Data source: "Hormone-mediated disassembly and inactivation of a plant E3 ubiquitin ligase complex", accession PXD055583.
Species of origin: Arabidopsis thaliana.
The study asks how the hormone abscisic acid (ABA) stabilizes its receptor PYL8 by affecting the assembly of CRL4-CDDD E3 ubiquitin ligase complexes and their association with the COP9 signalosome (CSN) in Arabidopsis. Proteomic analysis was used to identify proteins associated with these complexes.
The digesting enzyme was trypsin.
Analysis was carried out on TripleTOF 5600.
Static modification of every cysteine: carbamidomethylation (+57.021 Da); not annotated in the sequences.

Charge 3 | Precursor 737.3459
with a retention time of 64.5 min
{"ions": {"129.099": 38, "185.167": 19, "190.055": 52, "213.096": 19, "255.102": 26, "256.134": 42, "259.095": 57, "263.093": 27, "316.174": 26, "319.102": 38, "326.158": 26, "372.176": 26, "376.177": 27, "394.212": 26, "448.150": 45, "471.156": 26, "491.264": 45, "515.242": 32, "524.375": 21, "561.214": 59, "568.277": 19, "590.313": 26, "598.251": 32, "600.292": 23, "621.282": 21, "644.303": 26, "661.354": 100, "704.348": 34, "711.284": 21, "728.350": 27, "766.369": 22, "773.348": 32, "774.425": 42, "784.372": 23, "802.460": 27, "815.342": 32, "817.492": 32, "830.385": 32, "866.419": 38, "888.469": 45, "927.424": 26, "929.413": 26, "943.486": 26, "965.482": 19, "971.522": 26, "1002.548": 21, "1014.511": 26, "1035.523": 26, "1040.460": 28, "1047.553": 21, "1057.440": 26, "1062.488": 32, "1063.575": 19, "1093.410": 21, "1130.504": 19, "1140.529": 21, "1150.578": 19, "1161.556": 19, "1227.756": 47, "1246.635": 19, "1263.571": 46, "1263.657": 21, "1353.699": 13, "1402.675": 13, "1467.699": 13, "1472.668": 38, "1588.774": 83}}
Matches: {"[Acetyl]-M[Oxidation]EEITEGVNNM[Oxidation]NLAVDTQK": "very likely, 90%"}
Precursor mass error: +12.7 ppm
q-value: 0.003
Observed mass: 2209.016 Da
Residues the ladder does not order: E3-I4, T5-N10, V15-K19
Peak annotations: 190.055 = b1 | 319.102 = b2 | 372.176 = internal EEI | 561.214 = b4 | 590.313 = y5 | 661.354 = y6 | 766.369 = y14-NH3²⁺ | 774.425 = y7 | 888.469 = y8 | 971.522 = y9-CH4SO | 1035.523 = y9 | 1402.675 = y13-NH3